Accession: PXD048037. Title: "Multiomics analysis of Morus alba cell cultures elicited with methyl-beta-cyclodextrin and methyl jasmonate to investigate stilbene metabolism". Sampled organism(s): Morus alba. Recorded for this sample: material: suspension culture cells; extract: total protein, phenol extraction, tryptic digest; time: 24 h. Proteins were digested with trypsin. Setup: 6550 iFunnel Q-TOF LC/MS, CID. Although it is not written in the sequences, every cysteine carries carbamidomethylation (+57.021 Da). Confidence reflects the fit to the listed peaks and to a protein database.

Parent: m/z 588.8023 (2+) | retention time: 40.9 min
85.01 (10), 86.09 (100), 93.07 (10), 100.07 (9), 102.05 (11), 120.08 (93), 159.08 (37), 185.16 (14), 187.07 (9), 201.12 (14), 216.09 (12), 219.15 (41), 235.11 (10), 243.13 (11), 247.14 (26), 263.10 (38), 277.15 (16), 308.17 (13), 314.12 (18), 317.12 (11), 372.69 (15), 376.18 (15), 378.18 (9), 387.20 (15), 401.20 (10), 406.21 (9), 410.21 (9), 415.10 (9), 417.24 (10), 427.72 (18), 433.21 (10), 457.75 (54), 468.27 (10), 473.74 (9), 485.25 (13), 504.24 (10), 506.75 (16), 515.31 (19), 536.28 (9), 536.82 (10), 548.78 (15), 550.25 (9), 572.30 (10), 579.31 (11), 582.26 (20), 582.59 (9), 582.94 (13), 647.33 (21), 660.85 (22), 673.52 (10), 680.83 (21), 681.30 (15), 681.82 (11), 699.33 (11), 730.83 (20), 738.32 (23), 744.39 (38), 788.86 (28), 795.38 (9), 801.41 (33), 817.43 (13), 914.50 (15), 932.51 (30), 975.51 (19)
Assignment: FDLGPGSVQEK (fairly high, 90%)
Mods: none
Calculated monoisotopic mass: 1175.5823 Da
Explained intensity: 39%
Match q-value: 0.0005
Source protein: Stress up-regulated Nod 19 protein (L484_011610, W9RAG4)
Location: 45-55
Neutral mass: 1175.590 Da
Labelled peaks:
647.33  y6
744.39  y7
372.69  y7++
801.41  y8
401.20  y8++
914.50  y9
457.75  y9++
263.10  b2
376.18  b3
433.21  b4
572.30  y5-H2O
506.75  y10-NH3++
86.09  immonium L/I
120.08  immonium F